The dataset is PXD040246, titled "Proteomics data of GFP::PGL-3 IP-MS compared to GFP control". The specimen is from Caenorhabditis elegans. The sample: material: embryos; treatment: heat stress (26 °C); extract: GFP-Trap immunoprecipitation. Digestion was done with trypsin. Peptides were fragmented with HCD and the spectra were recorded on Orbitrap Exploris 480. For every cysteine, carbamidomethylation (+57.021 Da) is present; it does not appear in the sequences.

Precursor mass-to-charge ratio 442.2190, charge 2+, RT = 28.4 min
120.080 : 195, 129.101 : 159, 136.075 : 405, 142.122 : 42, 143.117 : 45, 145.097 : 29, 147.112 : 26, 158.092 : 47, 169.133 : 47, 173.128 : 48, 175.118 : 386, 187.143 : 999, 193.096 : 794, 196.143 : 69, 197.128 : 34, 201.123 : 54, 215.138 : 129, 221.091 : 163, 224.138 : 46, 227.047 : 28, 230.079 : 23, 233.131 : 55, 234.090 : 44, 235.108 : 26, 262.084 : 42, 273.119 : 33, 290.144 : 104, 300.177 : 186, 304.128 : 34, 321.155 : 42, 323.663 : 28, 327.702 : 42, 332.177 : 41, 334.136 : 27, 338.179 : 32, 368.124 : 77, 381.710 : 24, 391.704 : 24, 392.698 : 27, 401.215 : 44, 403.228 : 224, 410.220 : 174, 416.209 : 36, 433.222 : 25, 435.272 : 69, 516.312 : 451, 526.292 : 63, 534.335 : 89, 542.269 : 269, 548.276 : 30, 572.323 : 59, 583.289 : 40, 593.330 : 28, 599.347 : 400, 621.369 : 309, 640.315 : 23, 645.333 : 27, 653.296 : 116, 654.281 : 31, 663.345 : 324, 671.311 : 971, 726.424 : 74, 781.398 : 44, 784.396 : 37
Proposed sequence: GYM(ox)LLDR 98%
Molecular formula: C38H62N10O12S; Calculated mass: 882.4269 Da; Matched intensity: 45%; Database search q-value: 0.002; Taxon: Caenorhabditis elegans; Measured neutral mass: 882.423 Da
Assigned peaks:
120.080 : 195 = unknown, 129.101 : 159 = unknown, 136.075 : 405 = Y immonium, 142.122 : 42 = unknown, 143.117 : 45 = unknown, 145.097 : 29 = unknown, 147.112 : 26 = unknown, 158.092 : 47 = y(1)-NH3, 169.133 : 47 = unknown, 173.128 : 48 = unknown, 175.118 : 386 = y(1), 187.143 : 999 = unknown, 193.096 : 794 = a(2), 196.143 : 69 = unknown, 197.128 : 34 = unknown, 201.123 : 54 = unknown, 215.138 : 129 = unknown, 221.091 : 163 = b(2), 224.138 : 46 = unknown, 227.047 : 28 = unknown, 230.079 : 23 = unknown, 233.131 : 55 = unknown, 234.090 : 44 = unknown, 235.108 : 26 = unknown, 262.084 : 42 = unknown, 273.119 : 33 = y(2)-NH3, 290.144 : 104 = y(2), 300.177 : 186 = y(5)-CH4SO^2+, 304.128 : 34 = b(3)-CH4SO, 321.155 : 42 = unknown, 323.663 : 28 = y(5)-NH3^2+, 327.702 : 42 = unknown, 332.177 : 41 = y(5)^2+, 334.136 : 27 = unknown, 338.179 : 32 = unknown, 368.124 : 77 = b(3), 381.710 : 24 = unknown, 391.704 : 24 = unknown, 392.698 : 27 = unknown, 401.215 : 44 = unknown, 403.228 : 224 = y(3), 410.220 : 174 = parent-CH4SO^2+, 416.209 : 36 = unknown, 433.222 : 25 = unknown, 435.272 : 69 = unknown, 516.312 : 451 = y(4), 526.292 : 63 = unknown, 534.335 : 89 = unknown, 542.269 : 269 = unknown, 548.276 : 30 = unknown, 572.323 : 59 = unknown, 583.289 : 40 = unknown, 593.330 : 28 = unknown, 599.347 : 400 = y(5)-CH4SO, 621.369 : 309 = unknown, 640.315 : 23 = unknown, 645.333 : 27 = y(5)-H2O, 653.296 : 116 = unknown, 654.281 : 31 = unknown, 663.345 : 324 = y(5), 671.311 : 971 = unknown, 726.424 : 74 = unknown, 781.398 : 44 = unknown, 784.396 : 37 = unknown